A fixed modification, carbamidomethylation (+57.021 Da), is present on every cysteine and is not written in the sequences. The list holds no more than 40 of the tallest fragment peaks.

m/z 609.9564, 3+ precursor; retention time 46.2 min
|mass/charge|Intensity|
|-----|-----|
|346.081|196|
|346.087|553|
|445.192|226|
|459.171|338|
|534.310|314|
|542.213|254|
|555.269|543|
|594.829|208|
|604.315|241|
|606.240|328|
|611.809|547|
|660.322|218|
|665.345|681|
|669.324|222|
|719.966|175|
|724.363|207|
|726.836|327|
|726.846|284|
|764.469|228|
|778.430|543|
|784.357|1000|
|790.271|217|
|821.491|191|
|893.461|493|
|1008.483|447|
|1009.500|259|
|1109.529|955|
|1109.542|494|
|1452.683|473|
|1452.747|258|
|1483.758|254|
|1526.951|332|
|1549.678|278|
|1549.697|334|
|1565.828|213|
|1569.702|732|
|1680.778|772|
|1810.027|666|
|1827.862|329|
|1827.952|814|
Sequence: FLDDDLTDDIMCVKK, probability 99%
Calculated monoisotopic mass: 1826.8430 Da; Mass error: +2.4 ppm; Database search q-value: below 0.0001; Protein: Alpha-lactalbumin (LALBA, P00711); Protein's organism: Bos taurus; Residues whose order the peaks leave open: C12-K15
Interpreted peaks:
784.357 y13^2
1109.529 y9
1680.778 y14
665.345 y5
346.087 int DDD
611.809 y10^2
555.269 y9^2
778.430 y6
893.461 y7
1008.483 y8
459.171 int LDDD
606.240 b5
726.836 y12^2
534.310 y4
1549.678 y13-18
445.192 int DDLT
669.324 y11^2
660.322 y11-18^2

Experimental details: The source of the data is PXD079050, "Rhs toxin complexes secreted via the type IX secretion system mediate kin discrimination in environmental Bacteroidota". Organism: Chryseobacterium nematophagum. The sample: material: culture supernatant (secreted proteins); time: overnight culture; extract: TCA precipitation. Protease used: trypsin. Measurements were performed with timsTOF HT as the instrument.